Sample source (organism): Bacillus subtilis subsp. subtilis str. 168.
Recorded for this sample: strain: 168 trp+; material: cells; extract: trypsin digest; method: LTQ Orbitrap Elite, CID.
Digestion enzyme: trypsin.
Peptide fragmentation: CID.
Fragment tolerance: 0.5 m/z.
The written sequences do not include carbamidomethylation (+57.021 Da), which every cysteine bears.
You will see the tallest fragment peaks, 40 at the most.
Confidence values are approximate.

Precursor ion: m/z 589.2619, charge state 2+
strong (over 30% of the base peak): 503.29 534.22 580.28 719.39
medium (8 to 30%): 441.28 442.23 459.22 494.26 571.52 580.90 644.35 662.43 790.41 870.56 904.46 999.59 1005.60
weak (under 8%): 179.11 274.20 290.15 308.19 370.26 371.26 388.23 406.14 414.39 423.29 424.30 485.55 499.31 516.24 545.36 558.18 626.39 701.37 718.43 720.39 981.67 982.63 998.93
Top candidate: TATNAGKPEEC
Reliability: almost certain, 99%
Molecular formula: C46H76N14O20S
Calculated monoisotopic mass: 1176.5081 Da
Precursor error: +1.0 ppm
Share of listed intensity explained: 85%
Backbone bonds with an ion: 8 of 10
Source protein: Uncharacterized protein SufA (sufA, O32113)
Protein positions: 110-120
Neutral mass: 1176.509 Da
Peak assignments:
y1 179.11
y2 308.19
y4 534.22
y5 662.43
y6 719.39
y7 790.41
y8 904.46
y9 1005.60
y9^2+ 503.29
b3 274.20
b4 388.23
b5 459.22
b7 644.35
b9 870.56
b10 999.59
y2-18 290.15
y6-18 701.37
y9-18^2+ 494.26
b4-18 370.26
b5-18 441.28
b6-17 499.31
b7-18 626.39
b10-18 981.67
b10-17 982.63
prec-18^2+ 580.28
y6 isotope 720.39